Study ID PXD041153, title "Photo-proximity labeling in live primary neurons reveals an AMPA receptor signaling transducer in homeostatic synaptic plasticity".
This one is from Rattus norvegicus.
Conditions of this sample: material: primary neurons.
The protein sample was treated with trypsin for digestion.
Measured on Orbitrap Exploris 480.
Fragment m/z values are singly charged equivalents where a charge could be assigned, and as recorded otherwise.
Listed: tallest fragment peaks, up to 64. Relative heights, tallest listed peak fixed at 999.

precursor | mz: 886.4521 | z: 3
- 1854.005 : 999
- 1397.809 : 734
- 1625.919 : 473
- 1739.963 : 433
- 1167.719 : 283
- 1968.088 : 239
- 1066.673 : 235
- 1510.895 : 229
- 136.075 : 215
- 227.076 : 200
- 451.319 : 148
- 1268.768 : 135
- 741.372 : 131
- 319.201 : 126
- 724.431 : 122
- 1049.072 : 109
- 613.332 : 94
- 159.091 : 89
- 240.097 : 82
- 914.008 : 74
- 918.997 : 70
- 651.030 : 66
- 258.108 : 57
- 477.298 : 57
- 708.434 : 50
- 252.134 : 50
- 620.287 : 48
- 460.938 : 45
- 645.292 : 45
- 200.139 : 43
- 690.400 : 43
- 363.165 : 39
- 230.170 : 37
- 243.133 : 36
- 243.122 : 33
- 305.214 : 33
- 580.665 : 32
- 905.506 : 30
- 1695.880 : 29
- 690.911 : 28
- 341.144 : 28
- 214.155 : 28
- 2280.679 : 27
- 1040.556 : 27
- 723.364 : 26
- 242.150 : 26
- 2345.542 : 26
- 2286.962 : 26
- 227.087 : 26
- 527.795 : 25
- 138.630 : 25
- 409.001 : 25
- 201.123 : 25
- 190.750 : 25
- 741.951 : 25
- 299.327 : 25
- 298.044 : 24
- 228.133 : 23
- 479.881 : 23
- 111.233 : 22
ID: (+304.21)-SK(+304.21)ELTTEIDSNIEQMSSH
Assignment confidence: about even
Assigned peaks:
intact tag: 305.214
b_3++: 477.298
b_7-H2O++: 690.400
b_11++: 914.008
b_4: 1066.673
b_5: 1167.719
b_6: 1268.768
b_7: 1397.809
b_8: 1510.895
b_9: 1625.919